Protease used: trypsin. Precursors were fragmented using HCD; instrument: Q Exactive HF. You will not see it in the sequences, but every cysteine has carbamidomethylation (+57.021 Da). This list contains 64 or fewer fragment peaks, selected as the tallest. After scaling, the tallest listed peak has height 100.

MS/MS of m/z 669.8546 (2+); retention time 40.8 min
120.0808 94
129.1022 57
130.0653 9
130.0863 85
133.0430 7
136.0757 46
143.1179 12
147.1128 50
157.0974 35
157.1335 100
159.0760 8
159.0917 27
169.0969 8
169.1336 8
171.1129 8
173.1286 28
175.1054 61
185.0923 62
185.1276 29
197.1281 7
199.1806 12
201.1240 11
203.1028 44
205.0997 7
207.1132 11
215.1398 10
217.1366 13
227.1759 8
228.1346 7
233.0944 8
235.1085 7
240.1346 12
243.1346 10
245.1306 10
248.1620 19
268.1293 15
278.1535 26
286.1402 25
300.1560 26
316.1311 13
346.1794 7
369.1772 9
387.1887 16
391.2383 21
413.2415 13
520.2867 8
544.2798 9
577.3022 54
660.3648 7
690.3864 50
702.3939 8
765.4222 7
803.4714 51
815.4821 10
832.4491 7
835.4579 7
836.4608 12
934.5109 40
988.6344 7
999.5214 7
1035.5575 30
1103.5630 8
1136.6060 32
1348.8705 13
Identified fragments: [(147.1128, "y1 +K"), (278.1535, "y2 +M"), (391.2383, "y3 +L"), (577.3022, "y5 +GE"), (690.3864, "y6 +L"), (803.4714, "y7 +L"), (934.5109, "y8 +M"), (1035.5575, "y9 +T"), (1136.6060, "y10 +T"), (203.1028, "b2 +TT"), (129.1022, "y1-H2O"), (130.0863, "y1-NH3"), (185.0923, "b2-H2O"), (286.1402, "b3-H2O"), (387.1887, "b4-H2O"), (175.1054, "a2"), (143.1179, "LG-CO internal"), (171.1129, "LG internal"), (199.1806, "LL-CO internal"), (205.0997, "TM-CO internal"), (215.1398, "EL-CO internal"), (217.1366, "ML-CO internal"), (227.1759, "LL internal"), (233.0944, "TM internal"), (243.1346, "EL internal"), (245.1306, "ML internal"), (300.1560, "LGE internal"), (346.1794, "TML internal"), (413.2415, "LLGE internal")]
Candidate peptides: {"TTTTMLLGELMK": "high, 99%"}
Modifications: none
Error: +0.9 ppm
Intensity explained: 58%
Order not fixed by the main ion series: G8-E9